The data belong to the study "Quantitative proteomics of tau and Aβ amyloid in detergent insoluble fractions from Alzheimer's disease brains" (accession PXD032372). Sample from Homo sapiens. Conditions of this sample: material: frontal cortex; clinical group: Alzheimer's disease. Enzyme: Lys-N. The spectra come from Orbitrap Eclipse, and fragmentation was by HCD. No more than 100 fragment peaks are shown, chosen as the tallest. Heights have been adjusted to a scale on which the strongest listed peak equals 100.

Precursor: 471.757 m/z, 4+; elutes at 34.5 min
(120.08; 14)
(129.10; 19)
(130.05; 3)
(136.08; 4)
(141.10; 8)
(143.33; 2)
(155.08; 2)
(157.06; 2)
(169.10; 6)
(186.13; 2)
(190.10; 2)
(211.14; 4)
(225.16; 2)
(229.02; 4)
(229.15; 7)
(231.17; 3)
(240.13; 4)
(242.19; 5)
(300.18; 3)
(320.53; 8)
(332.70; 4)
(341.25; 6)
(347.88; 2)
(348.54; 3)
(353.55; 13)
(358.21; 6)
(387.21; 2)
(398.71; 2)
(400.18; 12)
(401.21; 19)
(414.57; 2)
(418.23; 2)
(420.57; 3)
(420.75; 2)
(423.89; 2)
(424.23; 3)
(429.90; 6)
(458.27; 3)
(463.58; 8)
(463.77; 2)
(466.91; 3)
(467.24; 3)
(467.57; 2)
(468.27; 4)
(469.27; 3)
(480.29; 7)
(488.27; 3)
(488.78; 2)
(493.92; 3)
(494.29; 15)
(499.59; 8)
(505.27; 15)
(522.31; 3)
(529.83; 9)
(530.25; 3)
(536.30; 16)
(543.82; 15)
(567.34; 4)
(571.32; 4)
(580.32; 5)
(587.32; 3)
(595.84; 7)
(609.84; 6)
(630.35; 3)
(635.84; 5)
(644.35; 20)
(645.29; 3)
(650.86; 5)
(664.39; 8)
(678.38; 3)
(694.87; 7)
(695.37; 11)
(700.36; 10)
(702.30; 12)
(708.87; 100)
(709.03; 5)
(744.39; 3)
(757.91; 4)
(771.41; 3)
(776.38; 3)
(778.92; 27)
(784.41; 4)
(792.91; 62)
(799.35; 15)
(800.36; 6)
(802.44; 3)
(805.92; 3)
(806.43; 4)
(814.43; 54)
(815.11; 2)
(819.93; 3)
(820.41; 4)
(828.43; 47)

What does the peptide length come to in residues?
Its length is 18 residues.

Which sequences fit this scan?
{"KGGPRPRPEPSQEPAALP": "99%"}

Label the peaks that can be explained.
[(169.10, "b2-NH3"), (186.13, "b2"), (211.14, "y2-H2O"), (229.15, "y2"), (240.13, "internal PAA"), (358.21, "b10 3+"), (387.21, "b11 3+"), (429.90, "b12 3+"), (488.27, "b9 2+"), (505.27, "b14 3+"), (580.32, "b11 2+"), (635.84, "b12-NH3 2+"), (644.35, "b12 2+"), (694.87, "y13 2+"), (695.37, "y13 2+ iso1"), (700.36, "b13-NH3 2+"), (708.87, "b13 2+"), (784.41, "b15-NH3 2+"), (792.91, "b15 2+"), (819.93, "b16-NH3 2+"), (828.43, "b16 2+")]

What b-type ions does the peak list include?
b2, b9, b10, b11, b12, b13, b14, b15 and b16.

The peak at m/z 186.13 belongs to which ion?
m/z: 186.13 | Ion: b2 | Description: the first 2 residues (KG), charge 1+

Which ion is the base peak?
The annotation at m/z 708.87 is b13 2+, which stands for the first 13 residues (KGGPRPRPEPSQE), charge 2+.

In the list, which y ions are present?
y2 and y13.